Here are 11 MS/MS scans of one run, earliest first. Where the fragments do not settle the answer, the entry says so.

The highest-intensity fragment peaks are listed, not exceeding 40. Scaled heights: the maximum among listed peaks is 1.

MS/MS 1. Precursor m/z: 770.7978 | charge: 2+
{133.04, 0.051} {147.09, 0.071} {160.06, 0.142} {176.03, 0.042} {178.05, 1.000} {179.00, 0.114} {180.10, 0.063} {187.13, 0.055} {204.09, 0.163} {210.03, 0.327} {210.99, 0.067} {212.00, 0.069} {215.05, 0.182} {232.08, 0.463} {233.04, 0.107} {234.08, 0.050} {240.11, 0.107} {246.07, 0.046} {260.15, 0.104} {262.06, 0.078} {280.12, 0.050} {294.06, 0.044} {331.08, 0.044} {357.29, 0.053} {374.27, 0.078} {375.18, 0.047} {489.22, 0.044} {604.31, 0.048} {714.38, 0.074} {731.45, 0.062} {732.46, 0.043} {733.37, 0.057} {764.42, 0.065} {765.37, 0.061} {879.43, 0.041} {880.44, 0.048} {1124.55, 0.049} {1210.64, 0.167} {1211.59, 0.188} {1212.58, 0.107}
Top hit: AC[Carbamidomethyl]VSDEDC[Carbamidomethyl]N[Deamidated]DNLK
P(correct): 90%
Other possibilities: AC[Carbamidomethyl]VSDEDC[Carbamidomethyl]NDN[Deamidated]LK (5%)
The doubt is over which residue is modified.
Elemental formula: C58H93N17O28S2; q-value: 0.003
Marked peaks under the best match:
ion	m/z
y1	147.09
a2	204.09
b2-NH3	215.05
b2	232.08
y2	260.15
b3	331.08
y3-NH3	357.29
y3	374.27
y4	489.22
y5	604.31
y6	764.42
y7	879.43
y10	1210.64

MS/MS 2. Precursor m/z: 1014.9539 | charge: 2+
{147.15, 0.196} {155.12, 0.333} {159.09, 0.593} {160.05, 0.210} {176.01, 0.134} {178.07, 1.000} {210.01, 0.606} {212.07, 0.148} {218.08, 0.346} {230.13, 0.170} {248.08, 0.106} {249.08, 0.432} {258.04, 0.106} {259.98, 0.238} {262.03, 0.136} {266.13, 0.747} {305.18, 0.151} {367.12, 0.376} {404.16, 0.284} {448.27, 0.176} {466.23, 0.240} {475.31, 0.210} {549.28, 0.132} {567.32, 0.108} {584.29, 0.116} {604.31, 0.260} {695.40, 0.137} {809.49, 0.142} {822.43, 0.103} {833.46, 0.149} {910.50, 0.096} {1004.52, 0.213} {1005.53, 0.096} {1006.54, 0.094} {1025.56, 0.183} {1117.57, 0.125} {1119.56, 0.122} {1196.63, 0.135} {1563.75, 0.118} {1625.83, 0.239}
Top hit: HQTVTQNTN[Deamidated]GNNDEAWAK
P(correct): 70%
Other possibilities: HQTVTQNTNGN[Deamidated]NDEAWAK (30%)
The doubt is over which residue is modified.
Marked peaks under the best match:
ion	m/z
y1	147.15
immonium W	159.09
y2	218.08
b2-H2O	248.08
b2-NH3	249.08
b2	266.13
b3	367.12
y3	404.16
b4-H2O	448.27
b4	466.23
y4	475.31
b5-H2O	549.28
b5	567.32
y5	604.31
b6	695.40
b7	809.49
y7	833.46
b8	910.50
y9	1004.52
y9 M+1	1005.53
b9	1025.56
y10	1119.56
b11	1196.63
y14	1563.75
b15	1625.83

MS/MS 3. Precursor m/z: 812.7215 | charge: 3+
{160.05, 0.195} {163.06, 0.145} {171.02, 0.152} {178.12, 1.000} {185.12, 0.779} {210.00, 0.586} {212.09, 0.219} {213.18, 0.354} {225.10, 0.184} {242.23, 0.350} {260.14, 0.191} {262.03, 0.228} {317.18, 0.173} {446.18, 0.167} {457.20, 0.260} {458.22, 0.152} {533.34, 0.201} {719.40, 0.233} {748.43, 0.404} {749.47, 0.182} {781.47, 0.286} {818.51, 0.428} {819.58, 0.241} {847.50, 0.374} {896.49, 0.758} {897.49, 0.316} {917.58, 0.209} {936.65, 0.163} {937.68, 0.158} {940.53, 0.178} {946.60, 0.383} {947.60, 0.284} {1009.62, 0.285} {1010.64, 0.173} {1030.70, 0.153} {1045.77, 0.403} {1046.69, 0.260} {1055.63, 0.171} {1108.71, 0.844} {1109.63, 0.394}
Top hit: LQTC[Carbamidomethyl]APDEDSC[Carbamidomethyl]IVVVTETNRK as its M+1 isotope
P(correct): 90%
Elemental formula: C99H167N29O38S2; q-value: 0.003
Marked peaks:
ion	m/z
b2-NH3	225.10
b2	242.23
y6	748.43
y6 M+1	749.47
y7	847.50
y8	946.60
y8 M+1	947.60
y9	1045.77
y9 M+1	1046.69

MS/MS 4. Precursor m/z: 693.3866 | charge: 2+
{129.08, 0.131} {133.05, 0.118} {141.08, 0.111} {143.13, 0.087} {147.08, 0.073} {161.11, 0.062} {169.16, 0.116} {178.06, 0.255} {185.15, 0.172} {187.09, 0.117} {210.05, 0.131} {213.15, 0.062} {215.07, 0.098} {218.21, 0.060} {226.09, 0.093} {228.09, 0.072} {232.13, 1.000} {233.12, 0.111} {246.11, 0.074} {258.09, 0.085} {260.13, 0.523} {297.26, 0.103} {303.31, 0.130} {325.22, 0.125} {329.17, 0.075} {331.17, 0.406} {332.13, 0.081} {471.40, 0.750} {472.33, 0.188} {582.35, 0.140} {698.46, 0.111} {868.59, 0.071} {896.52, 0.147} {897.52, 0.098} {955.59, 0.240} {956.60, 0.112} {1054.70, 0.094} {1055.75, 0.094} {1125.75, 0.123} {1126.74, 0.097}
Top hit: C[Carbamidomethyl]VAVSGLVQPAGVK as its M+1 isotope
P(correct): 99%
Elemental formula: C60H105N17O18S; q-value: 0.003
Marked peaks:
ion	m/z
y1-H2O	129.08
a1	133.05
y1	147.08
y2-H2O	228.09
a2	232.13
y2	246.11
b2	260.13
y3	303.31
b3	331.17
y5	471.40
y5 M+1	472.33
y6-NH3	582.35
y7	698.46
y9	868.59
b9-H2O	896.52
y10	955.59
y10 M+1	956.60
y11	1054.70
y12	1125.75
y12 M+1	1126.74

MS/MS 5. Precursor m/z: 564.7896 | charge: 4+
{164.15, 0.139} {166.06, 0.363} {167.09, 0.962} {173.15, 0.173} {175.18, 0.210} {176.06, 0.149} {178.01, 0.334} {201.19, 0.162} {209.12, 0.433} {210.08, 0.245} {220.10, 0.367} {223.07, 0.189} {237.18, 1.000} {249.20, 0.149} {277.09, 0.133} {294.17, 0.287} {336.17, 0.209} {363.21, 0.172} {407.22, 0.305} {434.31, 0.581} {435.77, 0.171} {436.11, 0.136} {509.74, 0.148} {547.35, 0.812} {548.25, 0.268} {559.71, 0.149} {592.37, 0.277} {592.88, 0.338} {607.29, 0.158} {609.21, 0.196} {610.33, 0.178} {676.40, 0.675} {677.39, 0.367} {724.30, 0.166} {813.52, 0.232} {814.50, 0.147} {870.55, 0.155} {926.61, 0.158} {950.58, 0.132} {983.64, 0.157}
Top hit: VHVEDENH[Carbamidomethyl]ISLLHELASTR
P(correct): 25%
Other possibilities: VHVEDENHISLLH[Carbamidomethyl]ELASTR (15%); VHVEDE[Carbamidomethyl]NHISLLHELASTR (10%); VHVE[Carbamidomethyl]DENHISLLHELASTR (5%); other (45%)
The doubt is over which residue is modified.
Marked peaks under the best match:
ion	m/z
y1	175.18
a2	209.12
b2	237.18
b3	336.17
y3	363.21
y4	434.31
y5	547.35
y5 M+1	548.25
b10^2+	609.21
y6	676.40
y6 M+1	677.39
y7	813.52
y7 M+1	814.50
y8	926.61

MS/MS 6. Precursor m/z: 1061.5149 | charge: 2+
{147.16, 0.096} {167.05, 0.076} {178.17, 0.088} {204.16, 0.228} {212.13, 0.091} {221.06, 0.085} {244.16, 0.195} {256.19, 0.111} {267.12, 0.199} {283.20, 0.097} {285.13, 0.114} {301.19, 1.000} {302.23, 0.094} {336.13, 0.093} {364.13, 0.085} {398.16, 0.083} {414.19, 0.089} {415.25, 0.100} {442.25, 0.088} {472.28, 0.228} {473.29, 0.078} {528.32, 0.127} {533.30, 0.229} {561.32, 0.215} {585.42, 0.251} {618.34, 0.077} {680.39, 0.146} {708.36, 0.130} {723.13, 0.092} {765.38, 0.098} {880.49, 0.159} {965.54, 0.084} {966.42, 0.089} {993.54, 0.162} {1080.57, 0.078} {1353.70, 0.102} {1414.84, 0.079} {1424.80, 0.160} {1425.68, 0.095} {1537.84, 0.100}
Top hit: not identified

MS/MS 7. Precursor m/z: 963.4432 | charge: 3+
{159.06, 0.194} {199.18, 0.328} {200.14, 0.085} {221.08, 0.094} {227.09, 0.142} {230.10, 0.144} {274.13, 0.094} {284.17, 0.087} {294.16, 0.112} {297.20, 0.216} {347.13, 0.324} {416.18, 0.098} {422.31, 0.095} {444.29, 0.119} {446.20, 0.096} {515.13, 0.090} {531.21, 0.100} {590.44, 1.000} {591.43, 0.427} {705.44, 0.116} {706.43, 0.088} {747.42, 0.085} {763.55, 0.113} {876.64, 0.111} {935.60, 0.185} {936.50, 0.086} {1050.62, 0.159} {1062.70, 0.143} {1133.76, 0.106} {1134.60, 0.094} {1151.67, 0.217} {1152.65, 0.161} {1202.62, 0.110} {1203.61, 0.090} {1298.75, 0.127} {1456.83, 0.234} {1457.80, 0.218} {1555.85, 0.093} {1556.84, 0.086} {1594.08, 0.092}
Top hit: LLN[Deamidated]NWDVC[Carbamidomethyl]ADMVGTFTDTEDPAKFK
P(correct): 50%
Other possibilities: LLNN[Deamidated]WDVC[Carbamidomethyl]ADMVGTFTDTEDPAKFK (45%)
The doubt is over which residue is modified.
Marked peaks under the best match:
ion	m/z
immonium W	159.06
a2	199.18
y2	294.16
y3	422.31
y5	590.44
y5 M+1	591.43
y6	705.44
y8	935.60
y8 M+1	936.50
y9	1050.62
y10	1151.67
y10 M+1	1152.65
b10	1202.62
b10 M+1	1203.61
y11	1298.75
y13	1456.83
y13 M+1	1457.80
y14	1555.85
y14 M+1	1556.84

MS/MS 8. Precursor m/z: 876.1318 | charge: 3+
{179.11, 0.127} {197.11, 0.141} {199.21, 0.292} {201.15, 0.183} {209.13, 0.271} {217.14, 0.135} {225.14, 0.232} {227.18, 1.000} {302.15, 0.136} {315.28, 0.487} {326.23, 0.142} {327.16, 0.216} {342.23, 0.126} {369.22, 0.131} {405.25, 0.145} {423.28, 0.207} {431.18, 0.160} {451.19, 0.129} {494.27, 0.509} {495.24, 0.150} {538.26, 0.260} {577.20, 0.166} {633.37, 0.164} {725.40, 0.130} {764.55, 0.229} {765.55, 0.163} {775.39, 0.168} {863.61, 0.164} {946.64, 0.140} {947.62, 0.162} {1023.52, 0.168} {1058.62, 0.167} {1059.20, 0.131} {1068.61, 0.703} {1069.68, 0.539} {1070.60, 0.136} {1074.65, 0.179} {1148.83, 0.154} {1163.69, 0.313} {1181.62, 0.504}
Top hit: LLSHSLLVTLAC[Carbamidomethyl]HLPNDFTPAVHA
P(correct): 99%
Elemental formula: C119H188N32O33S; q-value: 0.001; Cleavage: one end was not made by the enzyme
Marked peaks:
ion	m/z
a2 or y4^2+	199.21
y2-H2O or b2-H2O	209.13
y2 or b2	227.18
y3	326.23
a4 or b8-H2O^2+	423.28
b4	451.19
y5	494.27
y5 M+1	495.24
b5	538.26
b6-H2O	633.37
b7	764.55
y14^2+	775.39
b8	863.61
b9-H2O	946.64
y10	1068.61
y10 M+1	1069.68
b11	1148.83
y11	1181.62

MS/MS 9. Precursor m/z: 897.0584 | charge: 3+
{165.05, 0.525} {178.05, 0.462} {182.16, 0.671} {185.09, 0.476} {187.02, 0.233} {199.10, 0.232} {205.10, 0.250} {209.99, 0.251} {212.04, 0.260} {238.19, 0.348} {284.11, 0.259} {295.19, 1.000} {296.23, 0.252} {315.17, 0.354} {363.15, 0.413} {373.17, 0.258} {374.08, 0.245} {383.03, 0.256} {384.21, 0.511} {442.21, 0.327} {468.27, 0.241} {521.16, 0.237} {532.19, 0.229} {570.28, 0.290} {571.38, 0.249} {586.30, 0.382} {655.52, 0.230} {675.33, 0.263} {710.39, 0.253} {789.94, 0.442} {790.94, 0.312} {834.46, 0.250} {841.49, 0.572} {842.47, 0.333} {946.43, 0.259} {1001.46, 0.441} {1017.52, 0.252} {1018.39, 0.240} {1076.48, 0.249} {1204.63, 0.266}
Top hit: ADPSAQTGIC[Carbamidomethyl]MAVEGDNC[Carbamidomethyl]VFDGVIY
P(correct): 90%
Elemental formula: C113H173N29O41S3; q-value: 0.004; Cleavage: one end was not made by the enzyme
Marked peaks:
ion	m/z
y1	182.16
b2	187.02
b3	284.11
y2	295.19
b5	442.21
b6	570.28
b8-H2O	710.39
b9	841.49
b9 M+1	842.47
b10	1001.46

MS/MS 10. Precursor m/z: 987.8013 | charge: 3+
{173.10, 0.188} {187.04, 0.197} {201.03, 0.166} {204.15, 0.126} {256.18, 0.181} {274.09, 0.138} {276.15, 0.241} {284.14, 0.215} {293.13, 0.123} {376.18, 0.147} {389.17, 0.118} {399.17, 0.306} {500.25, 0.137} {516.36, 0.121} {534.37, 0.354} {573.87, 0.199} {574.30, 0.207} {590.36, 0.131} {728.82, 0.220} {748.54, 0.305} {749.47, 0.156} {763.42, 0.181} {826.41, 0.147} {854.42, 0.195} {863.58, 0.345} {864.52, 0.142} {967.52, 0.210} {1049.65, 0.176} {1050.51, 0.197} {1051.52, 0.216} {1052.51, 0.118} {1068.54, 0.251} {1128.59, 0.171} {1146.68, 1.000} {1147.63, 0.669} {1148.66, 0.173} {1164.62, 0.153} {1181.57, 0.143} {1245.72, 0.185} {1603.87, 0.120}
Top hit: [Carbamyl]-AEGNGNMHITLC[Carbamidomethyl]DFIVPWDTLSATQK
P(correct): 30%
Other possibilities: other (70%)
Marked peaks:
ion	m/z
b3-NH3	284.14
y3	376.18
y5-H2O	516.36
y5	534.37
y10^2+	573.87
b13^2+	728.82
y7	748.54
y7 M+1	749.47
a8	826.41
b8	854.42
y8	863.58
y8 M+1	864.52
b9	967.52
y9	1049.65
b10-NH3	1051.52
b10-NH3 M+1	1052.51
b10	1068.54
y10-H2O	1128.59
y10	1146.68
y10 M+1	1147.63
b11-NH3	1164.62
b11	1181.57
y11	1245.72
y14-NH3 or b14	1603.87

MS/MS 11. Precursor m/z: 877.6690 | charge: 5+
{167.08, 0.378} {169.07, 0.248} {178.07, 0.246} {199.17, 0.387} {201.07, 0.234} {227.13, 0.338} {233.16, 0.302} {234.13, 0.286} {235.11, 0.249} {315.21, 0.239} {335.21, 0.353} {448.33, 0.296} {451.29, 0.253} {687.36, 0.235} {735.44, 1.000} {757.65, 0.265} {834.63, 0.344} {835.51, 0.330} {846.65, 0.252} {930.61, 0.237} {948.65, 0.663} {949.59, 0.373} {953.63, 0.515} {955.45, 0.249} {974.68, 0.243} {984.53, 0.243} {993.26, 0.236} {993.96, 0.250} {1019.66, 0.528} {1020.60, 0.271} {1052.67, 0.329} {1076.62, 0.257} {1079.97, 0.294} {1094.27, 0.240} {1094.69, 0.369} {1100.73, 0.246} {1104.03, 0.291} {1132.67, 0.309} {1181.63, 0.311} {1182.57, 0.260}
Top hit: LLSHSLLVTLAC[Carbamidomethyl]H[Carbamidomethyl]HPSDFTPAVHASLDKFLANVSTVLTSK
P(correct): 10%
Other possibilities: LLSHSLLVTLAC[Carbamidomethyl]HH[Carbamidomethyl]PSDFTPAVHASLDKFLANVSTVLTSK (10%); LLSHSLLVTLAC[Carbamidomethyl]HHPSDFTPAVH[Carbamidomethyl]ASLDKFLANVSTVLTSK (5%); other (75%)
The doubt is over which residue is modified.
Marked peaks under the best match:
ion	m/z
a2	199.17
b2	227.13
y2	234.13
y3	335.21
y4	448.33
b4	451.29
y7	735.44
y8	834.63
y9-H2O	930.61
y9	948.65
y9 M+1	949.59
b27^3+	993.26
y10	1019.66
y10 M+1	1020.60
b19^2+	1094.27
y11	1132.67

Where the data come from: Enzyme used for proteolysis: trypsin. Note that fragmentation was by HCD. Fragment tolerance: 0.5 m/z.